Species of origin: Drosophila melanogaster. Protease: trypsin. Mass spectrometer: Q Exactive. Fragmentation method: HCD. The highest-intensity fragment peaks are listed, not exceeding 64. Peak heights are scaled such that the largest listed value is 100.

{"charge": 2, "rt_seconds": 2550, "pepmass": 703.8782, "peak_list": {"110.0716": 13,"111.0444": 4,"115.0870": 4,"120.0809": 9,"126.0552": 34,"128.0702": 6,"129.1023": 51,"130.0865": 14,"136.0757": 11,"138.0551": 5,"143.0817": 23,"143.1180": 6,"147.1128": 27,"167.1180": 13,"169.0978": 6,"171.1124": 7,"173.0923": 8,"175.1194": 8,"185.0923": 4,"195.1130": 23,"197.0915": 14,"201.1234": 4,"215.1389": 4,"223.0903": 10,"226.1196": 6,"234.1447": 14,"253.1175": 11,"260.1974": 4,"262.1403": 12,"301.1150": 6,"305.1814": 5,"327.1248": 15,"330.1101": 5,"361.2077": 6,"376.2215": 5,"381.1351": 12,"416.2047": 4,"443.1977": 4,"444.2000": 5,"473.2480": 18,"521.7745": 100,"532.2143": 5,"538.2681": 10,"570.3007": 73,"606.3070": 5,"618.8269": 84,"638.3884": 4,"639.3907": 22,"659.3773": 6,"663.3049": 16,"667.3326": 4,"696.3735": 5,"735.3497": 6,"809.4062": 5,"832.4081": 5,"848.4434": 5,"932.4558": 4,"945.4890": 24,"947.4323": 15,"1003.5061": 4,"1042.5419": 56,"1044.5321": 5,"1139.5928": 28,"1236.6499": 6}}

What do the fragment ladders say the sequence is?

The precursor sits at m/z 703.8782 with charge 2+, so the neutral mass is 1405.742 Da.

In the y series, reading runs from the C-terminus and begins at water plus a proton (19.018):
y1 147.1128: +128.0950 = K
y2 234.1447: +87.0319 = S
y3 305.1814: +71.0367 = A
y4 376.2215: +71.0401 = A
y6 606.3070: +230.0855 = a mass that would fit E + T
y7 735.3497: +129.0427 = E
y8 848.4434: +113.0937 = L/I
y9 945.4890: +97.0456 = P
y10 1042.5419: +97.0529 = P
y11 1139.5928: +97.0509 = P
y12 1236.6499: +97.0571 = P
From the final y ion to the whole peptide (MH+): 170.10 = a mass that would fit A + V, or G + L/I

Putting the steps together: [170.10 Da]PPPPLE[230.0855 Da]AASK. This is not a full sequence. Leu and Ile weigh the same, so both are written L.

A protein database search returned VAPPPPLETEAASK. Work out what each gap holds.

170.10: VA, 170.106 by calculation
230.0855: TE, 230.090 by calculation
Total: 1405.745 Da calculated, 1405.742 Da from the precursor.

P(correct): 99%
Identified fragments:
m/z 147.11: y1
m/z 234.14: y2
m/z 305.18: y3
m/z 376.22: y4
m/z 606.31: y6
m/z 735.35: y7
m/z 848.44: y8
m/z 945.49: y9
m/z 473.25: y9++
m/z 1042.54: y10
m/z 521.77: y10++
m/z 1139.59: y11
m/z 570.30: y11++
m/z 1236.65: y12
m/z 618.83: y12++
m/z 171.11: b2
m/z 129.10: y1-H2O
m/z 130.09: y1-NH3
m/z 416.20: y8-NH3++
m/z 143.12: a2
m/z 115.09: internal-AA-CO
m/z 143.08: internal-AA
m/z 167.12: internal-PP-CO
m/z 169.10: internal-AP
m/z 195.11: internal-PP
m/z 667.33: internal-PPLETE